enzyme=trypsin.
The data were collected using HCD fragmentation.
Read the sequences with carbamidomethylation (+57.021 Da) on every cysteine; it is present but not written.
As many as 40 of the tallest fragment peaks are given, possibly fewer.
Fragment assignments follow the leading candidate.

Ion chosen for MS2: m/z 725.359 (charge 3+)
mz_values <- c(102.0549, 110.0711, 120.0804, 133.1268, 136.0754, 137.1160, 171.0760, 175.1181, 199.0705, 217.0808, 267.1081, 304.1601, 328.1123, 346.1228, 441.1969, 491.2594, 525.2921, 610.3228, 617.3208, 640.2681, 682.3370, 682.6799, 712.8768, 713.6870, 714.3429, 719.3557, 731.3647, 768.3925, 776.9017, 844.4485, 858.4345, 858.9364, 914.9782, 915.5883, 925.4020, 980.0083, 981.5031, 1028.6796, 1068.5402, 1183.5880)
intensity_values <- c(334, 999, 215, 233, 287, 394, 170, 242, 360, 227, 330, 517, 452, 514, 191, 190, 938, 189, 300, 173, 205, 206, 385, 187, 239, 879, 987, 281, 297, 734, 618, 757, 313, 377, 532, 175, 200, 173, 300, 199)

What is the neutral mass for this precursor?
The m/z less the proton mass (1.00728), all multiplied by 3, is 2173.055 Da.

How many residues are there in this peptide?
It has 18 residues.

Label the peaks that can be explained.
175.1181 y1 +R; 304.1601 y2 +E; 617.3208 y5 +ALE; 731.3647 y6 +N; 844.4485 y7 +L; 981.5031 y8 +H; 491.2594 y8^2+; 1068.5402 y9 +S; 712.8768 y12^2+ +KEV; 776.9017 y13^2+ +Q; 858.4345 y14^2+ +Y; 914.9782 y15^2+ +L; 610.3228 y15^3+; 217.0808 b2 +ES; 346.1228 b3 +E; 714.3429 y6-NH3; 768.3925 y13-NH3^2+; 199.0705 b2-H2O; 328.1123 b3-H2O; 441.1969 b4-H2O; 102.0549 a1; 719.3557 prec-H2O^3+; 110.0711 imm. H; 136.0754 imm. Y; 858.9364 y14^2+ 13C

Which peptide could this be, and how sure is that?
ESELYQKEVSHLNALEER
Est. probability: 0.99
Next best: nothing close